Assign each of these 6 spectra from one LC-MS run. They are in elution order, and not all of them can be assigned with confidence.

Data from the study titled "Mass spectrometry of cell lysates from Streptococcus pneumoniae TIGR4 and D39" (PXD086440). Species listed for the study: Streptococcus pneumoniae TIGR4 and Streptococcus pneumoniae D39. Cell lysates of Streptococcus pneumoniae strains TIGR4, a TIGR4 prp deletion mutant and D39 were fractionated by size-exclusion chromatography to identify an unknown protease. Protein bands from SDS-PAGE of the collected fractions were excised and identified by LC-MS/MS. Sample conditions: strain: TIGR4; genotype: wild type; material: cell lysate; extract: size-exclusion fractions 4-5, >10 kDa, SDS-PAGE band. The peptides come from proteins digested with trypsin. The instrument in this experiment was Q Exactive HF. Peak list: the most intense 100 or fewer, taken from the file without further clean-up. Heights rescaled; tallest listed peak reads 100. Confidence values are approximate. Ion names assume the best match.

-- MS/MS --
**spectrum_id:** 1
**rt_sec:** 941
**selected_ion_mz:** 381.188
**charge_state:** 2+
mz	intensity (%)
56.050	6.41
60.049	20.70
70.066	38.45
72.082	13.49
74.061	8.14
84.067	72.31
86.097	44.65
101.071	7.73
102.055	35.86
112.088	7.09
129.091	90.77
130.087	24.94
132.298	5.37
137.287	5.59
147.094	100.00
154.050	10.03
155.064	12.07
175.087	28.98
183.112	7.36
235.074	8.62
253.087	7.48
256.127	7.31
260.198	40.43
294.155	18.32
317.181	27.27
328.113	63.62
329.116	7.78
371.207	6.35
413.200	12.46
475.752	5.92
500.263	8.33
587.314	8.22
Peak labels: 70.066 = imm. P | 86.097 = imm. L/I | 130.087 = y1-NH3 | 260.198 = y2 | 294.155 = y5²⁺ | 328.113 = internal PDD | 329.116 = internal PDD isotope | 587.314 = y5
Call: SSPDDIK
Confidence in the match: probable, 85%

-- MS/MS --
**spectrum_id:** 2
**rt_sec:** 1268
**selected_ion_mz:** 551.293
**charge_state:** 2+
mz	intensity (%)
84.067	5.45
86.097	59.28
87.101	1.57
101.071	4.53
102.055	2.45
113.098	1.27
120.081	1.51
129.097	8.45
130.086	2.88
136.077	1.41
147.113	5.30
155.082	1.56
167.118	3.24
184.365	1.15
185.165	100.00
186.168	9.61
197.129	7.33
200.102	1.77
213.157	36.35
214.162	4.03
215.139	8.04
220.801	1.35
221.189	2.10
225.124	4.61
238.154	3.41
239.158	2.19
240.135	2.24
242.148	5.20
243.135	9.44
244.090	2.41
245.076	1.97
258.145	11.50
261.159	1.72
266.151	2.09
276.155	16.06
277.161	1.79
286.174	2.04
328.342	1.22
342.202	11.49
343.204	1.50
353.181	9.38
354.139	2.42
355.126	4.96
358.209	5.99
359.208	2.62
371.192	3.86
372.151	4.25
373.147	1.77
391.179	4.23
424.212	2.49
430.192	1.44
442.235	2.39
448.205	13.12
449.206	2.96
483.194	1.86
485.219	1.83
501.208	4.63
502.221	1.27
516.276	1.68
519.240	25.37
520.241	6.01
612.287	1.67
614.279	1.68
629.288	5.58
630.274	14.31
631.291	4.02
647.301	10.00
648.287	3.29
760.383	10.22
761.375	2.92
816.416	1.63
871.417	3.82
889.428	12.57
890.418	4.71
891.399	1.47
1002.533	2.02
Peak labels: 86.097 = imm. L/I | 87.101 = imm. L/I isotope | 101.071 = imm. Q | 102.055 = imm. E | 130.086 = y1-NH3 | 147.113 = y1 | 185.165 = a2 | 186.168 = a2 isotope | 200.102 = internal QA | 213.157 = b2 | 214.162 = b2 isotope | 215.139 = internal IE-CO | 225.124 = internal IE-H2O | 242.148 = internal IQ | 243.135 = internal IE | 244.090 = internal AGD | 245.076 = internal DE | 258.145 = y2-H2O | 276.155 = y2 | 277.161 = y2 isotope | 342.202 = b3 | 343.204 = b3 isotope | 353.181 = internal EIQ-H2O | 371.192 = internal EIQ | 372.151 = internal QAGD | 391.179 = y3 | 430.192 = y4-H2O | 448.205 = y4 | 449.206 = y4 isotope | 502.221 = y5-NH3 | 519.240 = y5 | 520.241 = y5 isotope | 629.288 = y6-H2O | 630.274 = y6-NH3 | 647.301 = y6 | 760.383 = y7 | 871.417 = y8-H2O | 889.428 = y8
Call: VIEIQAGDEK
Confidence in the match: confident, 99%

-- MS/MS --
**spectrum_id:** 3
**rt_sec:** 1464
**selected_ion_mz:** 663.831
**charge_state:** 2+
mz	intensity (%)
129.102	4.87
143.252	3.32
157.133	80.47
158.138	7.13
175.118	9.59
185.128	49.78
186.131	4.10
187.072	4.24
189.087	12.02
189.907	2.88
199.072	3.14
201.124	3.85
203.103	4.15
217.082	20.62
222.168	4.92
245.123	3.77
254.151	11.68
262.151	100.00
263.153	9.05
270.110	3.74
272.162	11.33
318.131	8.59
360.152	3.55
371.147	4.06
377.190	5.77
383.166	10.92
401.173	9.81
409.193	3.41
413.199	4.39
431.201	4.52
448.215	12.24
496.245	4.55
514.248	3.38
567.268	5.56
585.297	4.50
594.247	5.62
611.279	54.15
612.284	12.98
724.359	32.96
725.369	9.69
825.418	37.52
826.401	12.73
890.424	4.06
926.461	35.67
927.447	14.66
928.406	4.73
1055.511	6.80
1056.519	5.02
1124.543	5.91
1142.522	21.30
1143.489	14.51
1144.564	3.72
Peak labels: 157.133 = a2 | 158.138 = a2 isotope | 175.118 = y1 | 185.128 = b2 | 186.131 = b2 isotope | 187.072 = internal AD | 189.087 = internal SE-CO | 199.072 = internal SE-H2O | 201.124 = internal LS | 203.103 = internal TT | 217.082 = internal SE | 245.123 = y2-NH3 | 254.151 = b3-H2O | 262.151 = y2 | 263.153 = y2 isotope | 272.162 = b3 | 318.131 = internal SET | 360.152 = y3-NH3 | 448.215 = y4 | 585.297 = b6-H2O | 594.247 = y5-NH3 | 611.279 = y5 | 612.284 = y5 isotope | 724.359 = y6 | 725.369 = y6 isotope | 825.418 = y7 | 926.461 = y8 | 1055.511 = y9 | 1056.519 = y9 isotope | 1124.543 = y10-H2O | 1142.522 = y10
Call: ALSETTIYADSR
Confidence in the match: confident, 99%

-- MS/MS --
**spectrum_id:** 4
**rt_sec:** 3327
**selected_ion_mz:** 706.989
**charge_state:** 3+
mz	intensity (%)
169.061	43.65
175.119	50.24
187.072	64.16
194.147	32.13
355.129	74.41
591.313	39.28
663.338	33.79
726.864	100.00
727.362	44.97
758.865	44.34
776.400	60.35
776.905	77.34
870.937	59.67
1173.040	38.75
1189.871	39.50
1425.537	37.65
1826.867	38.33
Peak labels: 169.061 = b2-H2O | 175.119 = y1 | 187.072 = b2 | 355.129 = b4-H2O | 726.864 = y12-CH4SO²⁺ | 727.362 = y12-CH4SO²⁺ isotope | 758.865 = y12²⁺
Call: EGEGMVFKDRDEAVM[Oxidation]AYR
Confidence in the match: possible, 60%

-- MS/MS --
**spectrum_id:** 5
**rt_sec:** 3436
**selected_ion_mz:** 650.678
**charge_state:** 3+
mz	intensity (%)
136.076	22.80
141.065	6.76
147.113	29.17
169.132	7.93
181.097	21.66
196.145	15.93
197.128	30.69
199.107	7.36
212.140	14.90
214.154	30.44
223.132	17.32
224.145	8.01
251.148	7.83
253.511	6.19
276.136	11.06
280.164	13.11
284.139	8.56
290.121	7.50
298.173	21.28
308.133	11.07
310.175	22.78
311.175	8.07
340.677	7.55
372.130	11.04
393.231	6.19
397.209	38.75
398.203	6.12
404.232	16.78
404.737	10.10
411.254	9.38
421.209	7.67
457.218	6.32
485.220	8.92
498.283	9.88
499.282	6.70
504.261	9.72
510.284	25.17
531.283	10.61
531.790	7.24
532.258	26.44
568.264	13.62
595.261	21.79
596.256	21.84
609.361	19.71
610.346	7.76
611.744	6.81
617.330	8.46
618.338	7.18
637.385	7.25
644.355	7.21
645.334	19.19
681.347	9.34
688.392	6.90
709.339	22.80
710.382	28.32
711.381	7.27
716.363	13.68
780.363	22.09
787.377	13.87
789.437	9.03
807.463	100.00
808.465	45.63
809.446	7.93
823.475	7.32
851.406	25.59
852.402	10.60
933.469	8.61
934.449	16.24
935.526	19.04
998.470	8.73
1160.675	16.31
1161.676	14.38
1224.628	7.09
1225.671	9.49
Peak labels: 136.076 = imm. Y | 147.113 = y1 | 199.107 = y3²⁺ | 214.154 = a2 | 251.148 = internal HI | 276.136 = internal M[Oxidation]K | 280.164 = internal PTV-H2O | 298.173 = internal PTV | 310.175 = y2 | 311.175 = b3-H2O | 397.209 = y3 | 404.232 = y7²⁺ | 404.737 = y7²⁺ isotope | 485.220 = internal LSM[Oxidation]H | 510.284 = y4 | 595.261 = b5-H2O | 596.256 = b5-NH3 | 609.361 = y5 | 709.339 = b6-NH3 | 780.363 = b7-NH3 | 789.437 = y7-H2O | 807.463 = y7 | 808.465 = y7 isotope | 851.406 = b8-NH3
Call: QLSM[Oxidation]HIAAM[Oxidation]KPTVLSYK
Confidence in the match: possible, 45%
Also possible: QISM[Oxidation]HIAAM[Oxidation]KPTVLSYK [possible, 45%]
The sequence fits with Ile and with Leu.

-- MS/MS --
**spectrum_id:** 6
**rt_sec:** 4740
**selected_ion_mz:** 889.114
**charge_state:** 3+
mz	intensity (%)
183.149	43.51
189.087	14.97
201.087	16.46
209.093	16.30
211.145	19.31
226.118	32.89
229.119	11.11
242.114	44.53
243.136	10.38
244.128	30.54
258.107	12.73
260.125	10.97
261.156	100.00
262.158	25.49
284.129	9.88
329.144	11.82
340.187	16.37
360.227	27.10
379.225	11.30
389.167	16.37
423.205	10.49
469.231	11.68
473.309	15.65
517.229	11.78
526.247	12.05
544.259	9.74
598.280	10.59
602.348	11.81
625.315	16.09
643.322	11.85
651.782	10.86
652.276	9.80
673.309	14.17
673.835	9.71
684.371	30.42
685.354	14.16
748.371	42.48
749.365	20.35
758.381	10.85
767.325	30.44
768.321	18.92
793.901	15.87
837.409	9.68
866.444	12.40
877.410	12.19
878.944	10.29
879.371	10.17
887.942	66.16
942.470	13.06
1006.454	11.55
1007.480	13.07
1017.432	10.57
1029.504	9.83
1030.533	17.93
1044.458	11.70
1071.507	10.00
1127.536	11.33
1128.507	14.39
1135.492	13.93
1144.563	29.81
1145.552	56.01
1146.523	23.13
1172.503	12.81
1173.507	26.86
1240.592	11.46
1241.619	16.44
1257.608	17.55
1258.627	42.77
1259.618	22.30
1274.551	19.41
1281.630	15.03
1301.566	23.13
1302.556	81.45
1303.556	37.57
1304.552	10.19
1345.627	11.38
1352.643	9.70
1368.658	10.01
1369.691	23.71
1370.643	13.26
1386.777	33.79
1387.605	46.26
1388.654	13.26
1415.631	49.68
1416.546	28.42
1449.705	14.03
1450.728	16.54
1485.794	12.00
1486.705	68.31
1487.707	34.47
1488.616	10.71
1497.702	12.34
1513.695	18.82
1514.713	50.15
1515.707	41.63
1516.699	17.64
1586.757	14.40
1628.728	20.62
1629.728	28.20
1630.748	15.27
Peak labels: 229.119 = b2 | 423.205 = y3 | 526.247 = b5-H2O | 544.259 = b5 | 625.315 = b6-H2O | 643.322 = b6 | 673.309 = y11²⁺ | 684.371 = y6-CH4SO | 748.371 = y6 | 877.410 = y7 | 942.470 = b9 | 1006.454 = y8 | 1135.492 = y9 | 1281.630 = y11-CH4SO | 1345.627 = y11 | 1513.695 = y13
Call: EVVSEVLGEPIPAPIEEEPIDM[Oxidation]TR
Confidence in the match: probable, 90%